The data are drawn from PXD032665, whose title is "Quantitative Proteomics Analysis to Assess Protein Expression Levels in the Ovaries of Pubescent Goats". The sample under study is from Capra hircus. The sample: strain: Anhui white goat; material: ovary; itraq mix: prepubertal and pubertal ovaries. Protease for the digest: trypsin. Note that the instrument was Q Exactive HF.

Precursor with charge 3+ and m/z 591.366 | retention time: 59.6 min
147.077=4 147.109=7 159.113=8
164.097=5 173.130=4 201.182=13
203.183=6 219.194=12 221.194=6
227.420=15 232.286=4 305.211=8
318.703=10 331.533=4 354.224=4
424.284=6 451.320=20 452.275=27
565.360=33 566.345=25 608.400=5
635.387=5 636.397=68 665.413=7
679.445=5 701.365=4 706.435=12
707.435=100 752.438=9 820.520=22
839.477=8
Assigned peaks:
mz,ion
451.320,y1
566.345,y2
665.413,y3
752.438,y4
839.477,y5
452.275,b1
565.360,b2
636.397,b3
707.435,b4
820.520,b5
424.284,a1
608.400,a3
679.445,a4
305.211,whole tag
Peptide call: [+304.2054]-FLAAIISSVDK[+304.2054], very strong, 99%
Bonds covered: 10 of 10
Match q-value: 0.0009
Observed mass: 1771.076 Da
Residues whose order the peaks leave open: none